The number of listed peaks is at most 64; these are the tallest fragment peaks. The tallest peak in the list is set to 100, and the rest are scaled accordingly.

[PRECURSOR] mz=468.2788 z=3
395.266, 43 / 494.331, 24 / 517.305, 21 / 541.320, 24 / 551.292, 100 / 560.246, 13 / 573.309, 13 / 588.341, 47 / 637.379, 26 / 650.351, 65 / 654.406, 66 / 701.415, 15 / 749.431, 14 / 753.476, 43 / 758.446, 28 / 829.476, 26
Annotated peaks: y5 at 551.292, y6 at 650.351, y7 at 749.431, b5 at 541.320, b6 at 654.406, b7 at 753.476, b6-17 at 637.379, int PLAL at 395.266
First choice: MKPLALVVGSKPY
Probability correct: 90%
Chemical formula: C66H111N15O16S; Calculated monoisotopic mass: 1401.8054 Da; Error: +6.5 ppm; Explained intensity: 67%; Bonds covered: 4 of 12; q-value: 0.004; Protein: Peptidyl-prolyl cis-trans isomerase FKBP17-2, chloroplastic (FKBP17-2, Q9LDY5); Measured neutral mass: 1401.815 Da; Specificity: one end was not made by the enzyme; Residues the ladder does not order: M1-A5, G9-Y13

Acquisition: organism=Arabidopsis thaliana. The sample: strain: Col-0; time: 2.5 weeks growth; medium: soil, 16 hour photoperiod. Protease used: trypsin. The spectra were recorded on Q Exactive.